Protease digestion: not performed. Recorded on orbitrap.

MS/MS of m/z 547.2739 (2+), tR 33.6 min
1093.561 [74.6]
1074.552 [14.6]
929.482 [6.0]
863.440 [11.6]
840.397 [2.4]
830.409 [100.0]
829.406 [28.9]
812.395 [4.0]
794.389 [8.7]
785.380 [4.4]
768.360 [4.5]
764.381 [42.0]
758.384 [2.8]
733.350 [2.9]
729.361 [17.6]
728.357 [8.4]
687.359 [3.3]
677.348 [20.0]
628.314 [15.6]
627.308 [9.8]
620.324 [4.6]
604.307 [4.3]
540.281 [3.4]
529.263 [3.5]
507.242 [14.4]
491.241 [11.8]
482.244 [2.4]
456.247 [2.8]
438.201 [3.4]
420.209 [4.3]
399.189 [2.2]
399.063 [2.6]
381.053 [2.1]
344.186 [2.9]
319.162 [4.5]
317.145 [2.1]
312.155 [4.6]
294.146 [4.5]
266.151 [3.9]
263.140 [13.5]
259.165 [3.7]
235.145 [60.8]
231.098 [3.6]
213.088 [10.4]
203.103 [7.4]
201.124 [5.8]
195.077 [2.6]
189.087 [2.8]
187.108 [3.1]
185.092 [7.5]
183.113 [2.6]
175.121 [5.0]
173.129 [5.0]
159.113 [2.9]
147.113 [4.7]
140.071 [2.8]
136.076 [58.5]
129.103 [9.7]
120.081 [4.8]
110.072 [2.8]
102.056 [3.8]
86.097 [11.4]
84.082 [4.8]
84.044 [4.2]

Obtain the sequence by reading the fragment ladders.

Precursor (2+) at m/z 547.2739: neutral mass 1092.533 Da.

Beginning at water plus a proton (19.018), read the y ions from the C-terminus:
y1 147.113: +128.095 = K
y3 319.162: +172.049 = tentatively D + G, order unknown
y4 420.209: +101.047 = T
y5 507.242: +87.033 = S
y6 620.324: +113.082 = L/I
y7 677.348: +57.024 = G
y8 764.381: +87.033 = S
y9 863.440: +99.059 = V
Subtract the last y ion from the whole peptide (MH+): 230.10 = tentatively E + T, or M + V, order unknown

Combined: [gap 230.10]VSGLST[gap 172.049]K. These steps give only the mass of each gap. I and L are not distinguished.

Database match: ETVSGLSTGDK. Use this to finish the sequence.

230.10: ET, 230.090 by calculation
172.049: GD, 172.048 by calculation
The whole peptide comes to 1092.530 Da, against 1092.533 measured.

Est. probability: 0.99
Marked peaks:
- E-H2O immonium, 84.04
- K-NH3 immonium, 84.08
- L/I immonium, 86.10
- a1, 102.06
- y1-H2O, 129.10
- y1, 147.11
- a2, 203.10
- b2-H2O, 213.09
- b2, 231.10
- b3-H2O, 312.16
- y3, 319.16
- b4-H2O, 399.19
- y4, 420.21
- y5, 507.24
- y6, 620.32
- y7, 677.35
- y8, 764.38
- y9, 863.44